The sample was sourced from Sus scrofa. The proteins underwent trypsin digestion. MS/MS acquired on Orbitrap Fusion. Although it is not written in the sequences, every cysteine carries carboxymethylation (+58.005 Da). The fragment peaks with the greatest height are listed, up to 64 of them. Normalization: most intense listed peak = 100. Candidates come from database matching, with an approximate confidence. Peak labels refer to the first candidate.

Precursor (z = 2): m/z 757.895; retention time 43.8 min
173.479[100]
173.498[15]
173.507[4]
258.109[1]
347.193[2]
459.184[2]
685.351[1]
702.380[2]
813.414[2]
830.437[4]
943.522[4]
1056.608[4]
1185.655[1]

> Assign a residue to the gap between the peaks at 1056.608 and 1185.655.
Gap of 129.047 observed, consistent with residue mass 129.043 for glutamate (E).

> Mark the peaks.
347.193 y3, 702.380 y6, 830.437 y7, 943.522 y8, 1056.608 y9, 1185.655 y10, 459.184 b4, 685.351 b6, 813.414 b7

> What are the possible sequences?
SNQELLQNQLAEK (near certain)

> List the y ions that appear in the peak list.
y3, y6, y7, y8, y9 and y10.